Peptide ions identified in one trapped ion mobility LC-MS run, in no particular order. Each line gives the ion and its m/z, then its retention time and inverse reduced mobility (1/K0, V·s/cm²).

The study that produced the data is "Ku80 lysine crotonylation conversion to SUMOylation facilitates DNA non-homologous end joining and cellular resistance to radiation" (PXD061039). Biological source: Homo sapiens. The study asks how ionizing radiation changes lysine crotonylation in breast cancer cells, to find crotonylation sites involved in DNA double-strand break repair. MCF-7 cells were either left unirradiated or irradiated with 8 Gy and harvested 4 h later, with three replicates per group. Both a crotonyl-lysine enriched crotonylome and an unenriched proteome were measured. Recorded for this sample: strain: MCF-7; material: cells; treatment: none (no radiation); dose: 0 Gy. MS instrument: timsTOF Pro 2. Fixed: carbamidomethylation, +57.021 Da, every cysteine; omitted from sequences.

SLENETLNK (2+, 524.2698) RT 17.5 min; 1/K0 = 0.854
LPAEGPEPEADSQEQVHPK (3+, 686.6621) RT 19.5 min; 1/K0 = 0.943
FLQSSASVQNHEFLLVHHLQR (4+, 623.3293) RT 32.5 min; 1/K0 = 0.906
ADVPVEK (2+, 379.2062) RT 18.2 min; 1/K0 = 0.738
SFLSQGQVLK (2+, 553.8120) RT 33.7 min; 1/K0 = 0.887
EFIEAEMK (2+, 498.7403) RT 29.1 min; 1/K0 = 0.852
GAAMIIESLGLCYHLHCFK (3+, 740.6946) RT 50.6 min; 1/K0 = 0.955
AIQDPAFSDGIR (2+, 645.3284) RT 32.4 min; 1/K0 = 0.949
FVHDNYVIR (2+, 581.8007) RT 23.0 min; 1/K0 = 0.918
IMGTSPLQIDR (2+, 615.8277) RT 34.6 min; 1/K0 = 0.928
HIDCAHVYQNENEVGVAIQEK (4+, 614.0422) RT 26.3 min; 1/K0 = 0.935
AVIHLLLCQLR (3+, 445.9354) RT 44.8 min; 1/K0 = 0.766
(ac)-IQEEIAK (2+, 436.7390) RT 19.0 min; 1/K0 = 0.843
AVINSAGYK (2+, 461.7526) RT 17.3 min; 1/K0 = 0.813
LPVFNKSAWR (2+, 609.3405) RT 42.5 min; 1/K0 = 0.956
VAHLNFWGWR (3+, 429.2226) RT 44.5 min; 1/K0 = 0.761
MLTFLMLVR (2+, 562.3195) RT 59.1 min; 1/K0 = 0.902
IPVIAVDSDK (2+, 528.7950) RT 33.9 min; 1/K0 = 0.867
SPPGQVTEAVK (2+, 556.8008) RT 17.6 min; 1/K0 = 0.860
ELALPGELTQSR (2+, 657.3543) RT 39.2 min; 1/K0 = 0.958
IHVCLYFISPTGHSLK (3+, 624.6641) RT 41.8 min; 1/K0 = 0.924
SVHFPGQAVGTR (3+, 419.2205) RT 22.5 min; 1/K0 = 0.790
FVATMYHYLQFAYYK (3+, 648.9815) RT 50.2 min; 1/K0 = 0.916
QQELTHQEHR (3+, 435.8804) RT 9.6 min; 1/K0 = 0.742
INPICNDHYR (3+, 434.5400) RT 18.1 min; 1/K0 = 0.744
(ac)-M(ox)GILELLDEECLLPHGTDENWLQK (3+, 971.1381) RT 59.4 min; 1/K0 = 1.038
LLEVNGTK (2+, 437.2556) RT 16.7 min; 1/K0 = 0.785
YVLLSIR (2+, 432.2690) RT 40.7 min; 1/K0 = 0.829
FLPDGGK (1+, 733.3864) RT 13.5 min; 1/K0 = 1.126
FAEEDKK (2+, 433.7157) RT 9.6 min; 1/K0 = 0.782
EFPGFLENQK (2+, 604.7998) RT 39.6 min; 1/K0 = 0.915
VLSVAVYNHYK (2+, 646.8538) RT 27.4 min; 1/K0 = 1.001
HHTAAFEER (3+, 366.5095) RT 10.5 min; 1/K0 = 0.728
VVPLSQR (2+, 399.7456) RT 17.5 min; 1/K0 = 0.786
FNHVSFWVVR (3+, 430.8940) RT 40.9 min; 1/K0 = 0.784
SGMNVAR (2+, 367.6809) RT 11.9 min; 1/K0 = 0.734
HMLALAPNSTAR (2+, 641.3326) RT 20.6 min; 1/K0 = 0.964
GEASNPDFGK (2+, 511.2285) RT 14.0 min; 1/K0 = 0.828
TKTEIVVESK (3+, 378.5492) RT 18.8 min; 1/K0 = 0.728
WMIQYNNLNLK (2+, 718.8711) RT 46.0 min; 1/K0 = 1.025
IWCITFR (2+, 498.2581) RT 45.9 min; 1/K0 = 0.842
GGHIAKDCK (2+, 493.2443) RT 12.1 min; 1/K0 = 0.723
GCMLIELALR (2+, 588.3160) RT 53.5 min; 1/K0 = 0.929
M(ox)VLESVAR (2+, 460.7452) RT 18.4 min; 1/K0 = 0.865
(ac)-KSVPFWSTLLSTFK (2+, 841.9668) RT 59.0 min; 1/K0 = 1.109
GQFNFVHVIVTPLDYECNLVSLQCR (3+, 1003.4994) RT 56.9 min; 1/K0 = 1.074
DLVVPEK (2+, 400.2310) RT 23.6 min; 1/K0 = 0.787
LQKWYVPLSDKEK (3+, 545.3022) RT 34.7 min; 1/K0 = 0.866
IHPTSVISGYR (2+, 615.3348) RT 23.7 min; 1/K0 = 0.920
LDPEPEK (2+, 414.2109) RT 11.9 min; 1/K0 = 0.808
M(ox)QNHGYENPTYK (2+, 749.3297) RT 19.8 min; 1/K0 = 1.001
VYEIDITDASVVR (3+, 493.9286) RT 37.0 min; 1/K0 = 0.780
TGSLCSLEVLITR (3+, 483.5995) RT 35.9 min; 1/K0 = 0.790
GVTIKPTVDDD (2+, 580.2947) RT 23.8 min; 1/K0 = 0.871
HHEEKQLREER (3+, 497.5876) RT 10.6 min; 1/K0 = 0.829
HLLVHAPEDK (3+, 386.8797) RT 15.2 min; 1/K0 = 0.741
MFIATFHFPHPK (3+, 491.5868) RT 40.2 min; 1/K0 = 0.795
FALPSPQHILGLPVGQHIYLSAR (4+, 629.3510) RT 52.3 min; 1/K0 = 0.937